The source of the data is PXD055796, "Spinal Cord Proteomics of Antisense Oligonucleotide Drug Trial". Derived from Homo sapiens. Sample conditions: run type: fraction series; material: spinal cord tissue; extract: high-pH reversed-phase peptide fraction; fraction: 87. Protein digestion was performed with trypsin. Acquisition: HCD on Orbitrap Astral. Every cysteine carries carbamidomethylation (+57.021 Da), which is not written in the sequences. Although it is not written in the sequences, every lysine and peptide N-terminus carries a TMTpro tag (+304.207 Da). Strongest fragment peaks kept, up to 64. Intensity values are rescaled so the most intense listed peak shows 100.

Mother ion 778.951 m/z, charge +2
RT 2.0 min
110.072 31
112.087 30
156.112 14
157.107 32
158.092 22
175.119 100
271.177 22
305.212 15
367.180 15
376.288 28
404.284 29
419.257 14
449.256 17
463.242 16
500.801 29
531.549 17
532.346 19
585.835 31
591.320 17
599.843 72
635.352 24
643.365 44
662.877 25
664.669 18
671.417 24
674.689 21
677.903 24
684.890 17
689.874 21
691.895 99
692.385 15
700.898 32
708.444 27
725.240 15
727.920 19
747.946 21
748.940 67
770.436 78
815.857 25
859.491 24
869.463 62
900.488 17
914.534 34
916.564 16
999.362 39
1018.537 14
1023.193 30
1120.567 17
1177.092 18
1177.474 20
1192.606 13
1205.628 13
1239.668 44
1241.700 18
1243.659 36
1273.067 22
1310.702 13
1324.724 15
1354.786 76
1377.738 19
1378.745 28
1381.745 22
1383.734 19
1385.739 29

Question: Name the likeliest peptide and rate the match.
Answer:
  VQRPEFHALR - 99%

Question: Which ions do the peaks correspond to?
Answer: 175.119 [y1] | 691.895 [b9^2+] | 770.436 [prec-17^2+] | 599.843 [b7^2+] | 869.463 [y7] | 643.365 [y5] | 914.534 [b5] | 157.107 [y1-18] | 110.072 [immonium H] | 112.087 [immonium R-17] | 404.284 [b1] | 376.288 [a1] | 671.417 [b3-17] | 635.352 [b8^2+] | 158.092 [y1-17] | 271.177 [y2-17] | 532.346 [b2] | 449.256 [b5-17^2+] | 591.320 [b7-17^2+] | 305.212 [cleaved tag]

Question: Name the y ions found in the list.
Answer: y1, y5 and y7.